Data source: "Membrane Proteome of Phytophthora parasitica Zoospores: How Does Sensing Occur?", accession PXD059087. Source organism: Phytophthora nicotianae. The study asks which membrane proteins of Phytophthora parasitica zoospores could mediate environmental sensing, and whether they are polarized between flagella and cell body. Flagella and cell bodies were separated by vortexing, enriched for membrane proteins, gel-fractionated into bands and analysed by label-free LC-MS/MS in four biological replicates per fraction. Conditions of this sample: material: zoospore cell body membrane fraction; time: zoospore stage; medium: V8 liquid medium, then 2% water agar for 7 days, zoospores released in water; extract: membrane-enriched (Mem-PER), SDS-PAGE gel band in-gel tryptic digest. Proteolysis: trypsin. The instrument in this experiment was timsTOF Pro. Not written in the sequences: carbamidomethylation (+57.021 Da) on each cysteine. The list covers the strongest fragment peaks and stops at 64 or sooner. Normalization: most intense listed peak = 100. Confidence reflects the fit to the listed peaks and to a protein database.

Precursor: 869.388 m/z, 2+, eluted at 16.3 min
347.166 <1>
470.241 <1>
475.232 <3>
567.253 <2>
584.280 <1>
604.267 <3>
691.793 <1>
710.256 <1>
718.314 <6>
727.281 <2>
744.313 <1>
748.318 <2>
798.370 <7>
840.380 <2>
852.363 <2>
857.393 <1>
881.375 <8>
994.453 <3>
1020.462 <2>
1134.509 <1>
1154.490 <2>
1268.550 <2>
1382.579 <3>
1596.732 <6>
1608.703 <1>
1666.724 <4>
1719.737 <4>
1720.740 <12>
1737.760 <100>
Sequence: AGNINNCLYNEGAN(+0.98)GR
Match confidence: 95%
Modified residues: deamidation on N14; Chemical formula: C69H108N24O27S; Backbone bonds with an ion: 10 of 15; Measured neutral mass: 1736.761 Da
Fragment ions: {"precursor": 1737.760, "y8": 881.375, "y7": 718.314, "y15": 1666.724, "y5": 475.232, "y9": 994.453, "y12": 1382.579, "y6": 604.267, "b8-NH3": 840.380, "b7-NH3": 727.281, "y10": 1154.490, "y11": 1268.550, "b6-NH3": 567.253, "b9": 1020.462, "y12 2+": 691.793, "b6": 584.280, "b7": 744.313, "b8": 857.393, "y3": 347.166, "b5": 470.241, "b10": 1134.509}